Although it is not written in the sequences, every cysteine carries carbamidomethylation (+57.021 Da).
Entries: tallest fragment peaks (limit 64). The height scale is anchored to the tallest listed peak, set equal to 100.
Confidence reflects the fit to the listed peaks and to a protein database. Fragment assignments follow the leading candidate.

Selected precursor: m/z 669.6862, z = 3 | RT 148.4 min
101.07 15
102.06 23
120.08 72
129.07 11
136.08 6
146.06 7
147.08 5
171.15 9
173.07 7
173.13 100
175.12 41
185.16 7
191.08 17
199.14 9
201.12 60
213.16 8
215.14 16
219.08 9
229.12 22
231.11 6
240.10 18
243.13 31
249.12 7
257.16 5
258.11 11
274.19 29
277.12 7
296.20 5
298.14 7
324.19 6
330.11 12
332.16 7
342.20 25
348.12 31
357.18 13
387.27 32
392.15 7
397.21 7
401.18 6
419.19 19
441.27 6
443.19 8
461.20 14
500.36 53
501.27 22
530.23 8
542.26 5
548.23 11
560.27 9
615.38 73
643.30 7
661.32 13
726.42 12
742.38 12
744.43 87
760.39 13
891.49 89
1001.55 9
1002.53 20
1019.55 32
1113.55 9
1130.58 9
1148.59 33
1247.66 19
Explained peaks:
m/z 173.13: a2+
m/z 891.49: y7+
m/z 744.43: y6+
m/z 615.38: y5+
m/z 120.08: imm(F)
m/z 201.12: b2+
m/z 500.36: y4+
m/z 175.12: y1+
m/z 1148.59: y9+
m/z 387.27: y3+
m/z 1019.55: y8+
m/z 243.13: EL internal
m/z 348.12: W(+31.99)E internal
m/z 274.19: y2+
m/z 342.20: ELV internal
m/z 102.06: imm(E)
m/z 501.27: y8-H2O++
m/z 229.12: VE internal
m/z 1002.53: y8-NH3+
m/z 1247.66: y10+
m/z 419.19: b3+
m/z 240.10: EQ-H2O internal
m/z 215.14: EL-CO internal
m/z 101.07: imm(Q)
m/z 461.20: LW(+31.99)E internal
m/z 760.39: b6+
m/z 661.32: b5+
m/z 357.18: VEQ internal
m/z 742.38: b6-H2O+
m/z 726.42: y6-H2O+
m/z 330.11: W(+31.99)E-H2O internal
m/z 548.23: b4+
m/z 258.11: EQ internal
m/z 560.27: W(+31.99)ELV internal
m/z 199.14: VV internal
m/z 171.15: VV-CO internal
m/z 1130.58: y9-H2O+
m/z 530.23: b4-H2O+
m/z 213.16: LV internal
m/z 443.19: LW(+31.99)E-H2O internal
m/z 277.12: FE internal
m/z 332.16: LW(+31.99) internal
m/z 249.12: FE-CO internal
m/z 643.30: b5-H2O+
m/z 185.16: LV-CO internal
m/z 392.15: FED internal
m/z 441.27: ELVV internal
m/z 401.18: b3-H2O+
m/z 324.19: ELV-H2O internal
m/z 257.16: y2-NH3+
Candidate: SLW(+31.99)ELVVEQFEDLLVR 90%
Elemental formula: C92H143N21O29 | Monoisotopic mass: 2006.0361 Da | Precursor error: +0.4 ppm | Explained intensity: 92% | Backbone bonds with an ion: 14 of 15 | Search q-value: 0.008 | Neutral mass: 2006.037 Da | Order not fixed by the main ion series: S1-L2

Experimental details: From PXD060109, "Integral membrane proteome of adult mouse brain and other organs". organism=Mus musculus. Experimental condition: genotype: wild type; material: skeletal muscle; extract: integral membrane fraction (carbonate-extracted); time: adult. Digestion of the proteins employed trypsin.